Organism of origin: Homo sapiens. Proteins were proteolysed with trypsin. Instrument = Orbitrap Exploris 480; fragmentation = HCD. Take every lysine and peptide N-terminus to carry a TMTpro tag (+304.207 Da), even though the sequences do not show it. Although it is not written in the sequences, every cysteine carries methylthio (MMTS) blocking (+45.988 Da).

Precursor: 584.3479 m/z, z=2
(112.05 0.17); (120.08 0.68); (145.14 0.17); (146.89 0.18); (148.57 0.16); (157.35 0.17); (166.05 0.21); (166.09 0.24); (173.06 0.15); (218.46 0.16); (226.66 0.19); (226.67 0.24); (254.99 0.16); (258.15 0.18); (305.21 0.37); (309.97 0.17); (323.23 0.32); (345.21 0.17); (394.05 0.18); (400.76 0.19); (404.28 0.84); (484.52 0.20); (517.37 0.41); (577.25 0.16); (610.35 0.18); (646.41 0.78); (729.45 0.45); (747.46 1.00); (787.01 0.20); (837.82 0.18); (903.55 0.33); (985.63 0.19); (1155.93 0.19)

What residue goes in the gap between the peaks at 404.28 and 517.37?
The spacing comes out at 113.09. That corresponds to leucine or isoleucine (L/I), residue mass 113.08.

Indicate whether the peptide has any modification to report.
No, nothing to report.

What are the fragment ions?
747.46 -> b4 | 404.28 -> b1 | 646.41 -> b3 | 120.08 -> immonium F | 729.45 -> b4-H2O | 517.37 -> b2 | 305.21 -> tag ion | 903.55 -> b6 | 166.09 -> y1 | 258.15 -> int TVG

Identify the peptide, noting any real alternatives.
VLETVGVF (99%)

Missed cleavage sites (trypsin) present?
Zero missed sites.

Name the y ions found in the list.
y1.

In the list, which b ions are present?
b1, b2, b3, b4 and b6.